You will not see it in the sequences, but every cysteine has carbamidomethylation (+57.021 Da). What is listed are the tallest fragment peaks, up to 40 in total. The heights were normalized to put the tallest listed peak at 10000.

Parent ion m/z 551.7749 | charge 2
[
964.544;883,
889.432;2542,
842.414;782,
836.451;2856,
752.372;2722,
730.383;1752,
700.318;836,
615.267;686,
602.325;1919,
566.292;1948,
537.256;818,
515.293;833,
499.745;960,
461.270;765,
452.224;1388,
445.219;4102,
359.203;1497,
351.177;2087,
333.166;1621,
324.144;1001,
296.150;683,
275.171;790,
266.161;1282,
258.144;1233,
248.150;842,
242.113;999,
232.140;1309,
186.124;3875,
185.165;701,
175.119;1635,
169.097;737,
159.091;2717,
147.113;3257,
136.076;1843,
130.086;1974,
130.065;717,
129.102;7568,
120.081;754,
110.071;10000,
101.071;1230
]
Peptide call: NVHWYQQK [99%]
Mods: none | Formula: C51H71N15O13 | Calculated monoisotopic mass: 1101.5356 Da | Explained intensity: 70% | Bonds covered: 6 of 7 | Species: Homo sapiens | Precursor neutral mass: 1101.535 Da | Order not shown by the fragments: N1-V2
Marked peaks:
147.11 → y(1)
275.17 → y(2)
566.29 → y(4)
752.37 → y(5)
889.43 → y(6)
445.22 → y(6)(2+)
351.18 → b(3)
537.26 → b(4)
700.32 → b(5)
129.10 → y(1)-H2O
130.09 → y(1)-NH3
258.14 → y(2)-NH3
333.17 → b(3)-H2O
186.12 → a(2)
296.15 → int(HW-CO)
324.14 → int(HW)
615.27 → int(HWYQ)
101.07 → imm(Q)
110.07 → imm(H)
136.08 → imm(Y)
159.09 → imm(W)

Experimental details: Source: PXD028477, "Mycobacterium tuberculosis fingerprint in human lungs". Organisms in this study: Homo sapiens and Mycobacterium tuberculosis H37Rv. Conditions of this sample: material: exhaled breath condensate; extract: total protein, trypsin digest. Cleaved with trypsin. Instrument = Q Exactive HF-X.